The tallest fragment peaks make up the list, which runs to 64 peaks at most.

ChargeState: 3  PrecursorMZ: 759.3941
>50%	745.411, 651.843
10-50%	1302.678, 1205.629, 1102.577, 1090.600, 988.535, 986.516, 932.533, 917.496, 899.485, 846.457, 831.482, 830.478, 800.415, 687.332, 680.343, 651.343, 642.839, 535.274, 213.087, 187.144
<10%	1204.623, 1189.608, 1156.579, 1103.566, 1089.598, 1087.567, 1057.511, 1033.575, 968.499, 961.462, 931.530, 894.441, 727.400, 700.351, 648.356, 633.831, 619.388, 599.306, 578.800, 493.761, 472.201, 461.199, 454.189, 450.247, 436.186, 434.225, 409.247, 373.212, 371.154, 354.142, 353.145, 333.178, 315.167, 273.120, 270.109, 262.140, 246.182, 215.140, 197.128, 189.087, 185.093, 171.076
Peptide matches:
#1 KADGSLDIVSTSNAATPLTTADK (99%)
Modified residues: none
Calculated mass: 2275.1543 Da
Error: +2.7 ppm
Explained intensity: 56%
Bonds covered: 16 of 22
Neutral mass: 2275.160 Da
Peaks accounted for: 171.076: ST-H2O internal; 187.144: LT-CO internal; 189.087: ST internal; 197.128: LT-H2O internal; 215.140: LT internal; 262.140: y2; 273.120: SNA internal; 315.167: b3; 333.178: y3; 373.212: y7++; 434.225: y4; 450.247: b9++; 493.761: b10++; 535.274: y5; 578.800: b12-H2O++; 599.306: PLTTAD internal; 648.356: y6; 680.343: b14++; 687.332: b7; 727.400: y7-H2O; 745.411: y7; 800.415: b8; 846.457: y8; 899.485: b9; 917.496: y9; 968.499: b10-H2O; 986.516: b10; 988.535: y10; 1087.567: b11; 1102.577: y11; 1156.579: b12-H2O; 1189.608: y12

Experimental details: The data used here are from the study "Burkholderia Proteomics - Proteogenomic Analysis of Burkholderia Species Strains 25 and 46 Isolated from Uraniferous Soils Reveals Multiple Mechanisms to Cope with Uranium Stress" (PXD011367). organism=Burkholderia sp. H5.7(2011). Enzyme used for proteolysis: trypsin. Instrument for these spectra: Q Exactive.